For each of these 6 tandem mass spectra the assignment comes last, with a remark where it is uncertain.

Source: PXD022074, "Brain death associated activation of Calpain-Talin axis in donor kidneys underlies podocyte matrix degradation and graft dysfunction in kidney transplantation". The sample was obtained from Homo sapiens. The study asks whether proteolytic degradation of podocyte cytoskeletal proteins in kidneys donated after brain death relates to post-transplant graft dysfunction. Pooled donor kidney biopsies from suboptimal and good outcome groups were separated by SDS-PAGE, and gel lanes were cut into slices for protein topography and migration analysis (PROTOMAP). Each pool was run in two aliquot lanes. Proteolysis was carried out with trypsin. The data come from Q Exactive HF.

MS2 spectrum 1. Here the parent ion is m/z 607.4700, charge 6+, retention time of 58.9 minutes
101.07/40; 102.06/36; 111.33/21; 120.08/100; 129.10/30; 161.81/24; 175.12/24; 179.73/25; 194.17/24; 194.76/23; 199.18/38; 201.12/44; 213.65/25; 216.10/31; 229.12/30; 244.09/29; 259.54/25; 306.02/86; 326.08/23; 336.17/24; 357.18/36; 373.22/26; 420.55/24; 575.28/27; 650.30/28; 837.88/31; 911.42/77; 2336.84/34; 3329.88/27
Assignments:
mz,ion
175.12,y1
837.88,y13++
911.42,y14++
229.12,b2
357.18,b3
575.28,b10++
650.30,y10-H2O++
201.12,a2
101.07,imm(Q)
102.06,imm(E)
120.08,imm(F)
Hits: {"IDQLEGDHQLIQEALIFDNKHTNYTM[Oxidation]EHIR selected as M+2": "55%", "none of these": "45%"}

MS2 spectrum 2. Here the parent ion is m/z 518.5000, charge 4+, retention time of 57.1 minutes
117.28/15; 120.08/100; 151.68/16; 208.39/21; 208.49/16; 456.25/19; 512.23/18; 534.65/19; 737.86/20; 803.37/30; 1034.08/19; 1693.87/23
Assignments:
mz,ion
803.37,y6
737.86,y11++
120.08,imm(F)
Hits: {"IFGFMEEERKNWQEAR selected as M+1": "55%", "none of these": "45%"}

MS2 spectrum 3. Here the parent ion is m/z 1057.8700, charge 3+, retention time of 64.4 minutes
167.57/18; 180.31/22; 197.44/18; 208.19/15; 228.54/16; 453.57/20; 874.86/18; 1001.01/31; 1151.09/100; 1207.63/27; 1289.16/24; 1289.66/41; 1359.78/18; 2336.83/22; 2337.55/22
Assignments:
mz,ion
1001.01,y19++
1151.09,y22++
1207.63,y23++
1289.16,y24++
1289.66,y24++ M+1
Hits: {"EYGMIYLGKDTNGENIAESLVAEGLATRR selected as M+1": "60%", "none of these": "40%"}

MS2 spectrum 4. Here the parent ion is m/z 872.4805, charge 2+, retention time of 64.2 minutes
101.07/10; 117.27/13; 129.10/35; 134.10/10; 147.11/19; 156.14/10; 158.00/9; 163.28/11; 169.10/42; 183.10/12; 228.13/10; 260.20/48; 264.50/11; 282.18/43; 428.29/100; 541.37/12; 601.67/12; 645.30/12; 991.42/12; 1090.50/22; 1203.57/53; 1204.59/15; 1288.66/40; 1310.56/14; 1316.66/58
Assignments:
mz,ion
147.11,y1
260.20,y2
428.29,y4
541.37,y5
991.42,b8
1090.50,b9
1203.57,b10
1316.66,b11
129.10,y1-H2O
1288.66,a11
169.10,internal-PA
282.18,internal-IPA
Hits: {"[Acetyl]-RFGLEGC[Carbamidomethyl]EVLIPALK": "30%", "none of these": "70%"}

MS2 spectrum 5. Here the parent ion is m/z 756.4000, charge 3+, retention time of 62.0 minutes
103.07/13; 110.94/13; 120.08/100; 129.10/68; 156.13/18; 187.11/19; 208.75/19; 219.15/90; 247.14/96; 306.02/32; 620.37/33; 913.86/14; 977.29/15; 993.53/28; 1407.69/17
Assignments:
mz,ion
620.37,y5
993.53,y8
1407.69,y12
247.14,b2
129.10,y1-H2O
219.15,a2
187.11,internal-VS
120.08,imm(F)
Hits: {"VFVSVLDVNDNAPEFPFKTK selected as M+1": "60%", "none of these": "40%"}

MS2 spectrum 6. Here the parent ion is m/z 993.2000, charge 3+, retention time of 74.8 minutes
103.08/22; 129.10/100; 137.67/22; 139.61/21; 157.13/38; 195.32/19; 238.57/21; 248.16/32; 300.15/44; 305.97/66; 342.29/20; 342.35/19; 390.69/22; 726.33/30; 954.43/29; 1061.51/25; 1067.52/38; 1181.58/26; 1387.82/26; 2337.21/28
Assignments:
mz,ion
248.16,y2
726.33,y6
954.43,y8
1067.52,y9
300.15,b3
129.10,y1-H2O
157.13,a2
Hits: {"ALDIDVEKLTQAELEKLLLDDSFETK selected as M+1": "60%", "none of these": "40%"}